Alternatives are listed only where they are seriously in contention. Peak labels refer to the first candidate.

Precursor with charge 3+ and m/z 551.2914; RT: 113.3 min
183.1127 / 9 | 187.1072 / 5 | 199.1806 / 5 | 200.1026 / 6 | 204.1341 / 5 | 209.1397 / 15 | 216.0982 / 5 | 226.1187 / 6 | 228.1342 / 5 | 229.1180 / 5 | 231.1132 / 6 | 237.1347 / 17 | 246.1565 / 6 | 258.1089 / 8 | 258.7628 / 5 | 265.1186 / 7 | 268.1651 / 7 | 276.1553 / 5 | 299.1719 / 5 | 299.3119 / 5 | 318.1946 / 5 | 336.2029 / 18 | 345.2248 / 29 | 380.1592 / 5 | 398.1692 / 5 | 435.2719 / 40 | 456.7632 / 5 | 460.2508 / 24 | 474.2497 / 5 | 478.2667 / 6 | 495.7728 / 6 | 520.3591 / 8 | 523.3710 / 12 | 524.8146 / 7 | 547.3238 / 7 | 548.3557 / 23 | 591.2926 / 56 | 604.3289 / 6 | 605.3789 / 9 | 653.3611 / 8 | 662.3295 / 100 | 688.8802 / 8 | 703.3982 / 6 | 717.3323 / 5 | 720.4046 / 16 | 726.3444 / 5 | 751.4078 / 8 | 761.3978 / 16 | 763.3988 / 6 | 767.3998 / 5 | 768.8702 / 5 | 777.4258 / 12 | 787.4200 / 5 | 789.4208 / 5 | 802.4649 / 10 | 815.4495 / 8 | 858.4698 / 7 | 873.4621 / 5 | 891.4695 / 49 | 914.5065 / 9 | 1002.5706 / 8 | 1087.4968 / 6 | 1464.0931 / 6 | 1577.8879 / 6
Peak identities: 209.14 = a2 | 237.13 = b2 | 246.16 = y2 | 318.19 = b3-H2O | 336.20 = b3 | 345.22 = y3 | 435.27 = b4 | 460.25 = y4 | 495.77 = b10++ | 520.36 = a5 | 548.36 = b5 | 591.29 = y5 | 605.38 = b6 | 662.33 = y6 | 720.40 = b7 | 761.40 = y7 | 777.43 = b8 | 873.46 = b9-H2O | 891.47 = b9
Peptide call: HVVVIGDGNVAMDVAR
How sure: firm, 99%
Mods: none
Theoretical neutral mass: 1650.8512 Da
Error: +0.7 ppm
Explained intensity: 61%
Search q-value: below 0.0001
Source protein: Iron-sulfur cluster-binding protein, gltD family (CT2247, Q8KAB6)
Species: Chlorobaculum tepidum
Observed mass: 1650.852 Da

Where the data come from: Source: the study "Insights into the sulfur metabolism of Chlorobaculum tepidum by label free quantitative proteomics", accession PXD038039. Derived from Chlorobaculum tepidum TLS. Sample details: material: whole cell lysate; time: 40 hours post incubation. The proteins underwent trypsin digestion. The fragments were produced by HCD.